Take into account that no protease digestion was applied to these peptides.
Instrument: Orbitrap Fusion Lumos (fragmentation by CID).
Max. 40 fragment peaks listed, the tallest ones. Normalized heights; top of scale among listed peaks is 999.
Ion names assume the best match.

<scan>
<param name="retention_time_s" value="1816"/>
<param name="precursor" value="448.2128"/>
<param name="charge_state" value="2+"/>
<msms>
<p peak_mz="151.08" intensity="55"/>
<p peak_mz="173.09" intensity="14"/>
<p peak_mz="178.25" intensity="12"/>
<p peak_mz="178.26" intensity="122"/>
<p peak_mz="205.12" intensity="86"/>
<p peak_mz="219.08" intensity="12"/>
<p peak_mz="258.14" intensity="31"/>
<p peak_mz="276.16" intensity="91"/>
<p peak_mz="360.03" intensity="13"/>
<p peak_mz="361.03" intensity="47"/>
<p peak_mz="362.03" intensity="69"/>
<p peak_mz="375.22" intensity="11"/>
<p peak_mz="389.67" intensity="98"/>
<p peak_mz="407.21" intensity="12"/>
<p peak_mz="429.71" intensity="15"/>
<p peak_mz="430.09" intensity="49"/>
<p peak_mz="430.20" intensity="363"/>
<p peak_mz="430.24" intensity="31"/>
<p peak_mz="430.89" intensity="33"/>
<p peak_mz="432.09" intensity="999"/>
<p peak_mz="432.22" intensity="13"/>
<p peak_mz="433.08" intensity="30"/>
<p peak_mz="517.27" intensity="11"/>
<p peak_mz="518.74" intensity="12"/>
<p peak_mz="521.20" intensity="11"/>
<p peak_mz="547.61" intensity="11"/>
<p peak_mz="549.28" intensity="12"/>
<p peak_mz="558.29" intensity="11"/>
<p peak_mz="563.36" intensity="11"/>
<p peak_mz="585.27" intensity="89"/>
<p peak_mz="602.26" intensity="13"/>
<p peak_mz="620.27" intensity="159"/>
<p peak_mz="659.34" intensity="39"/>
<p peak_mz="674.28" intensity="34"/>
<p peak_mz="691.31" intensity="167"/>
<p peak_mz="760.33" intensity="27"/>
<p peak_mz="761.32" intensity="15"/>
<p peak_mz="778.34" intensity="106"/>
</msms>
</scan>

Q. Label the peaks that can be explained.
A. 205.12 is y2 +SV, 276.16 is y3 +A, 375.22 is y4 +V, 219.08 is b2 +AM[+15.9949], 521.20 is b5 +TSN, 620.27 is b6 +V, 691.31 is b7 +A, 778.34 is b8 +S, 258.14 is y3-H2O, 558.29 is y6-H2O, 659.34 is y7-H2O, 602.26 is b6-H2O, 674.28 is b7-NH3, 760.33 is b8-H2O, 761.32 is b8-NH3

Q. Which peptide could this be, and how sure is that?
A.
* AM[+15.9949]TSNVASV	99%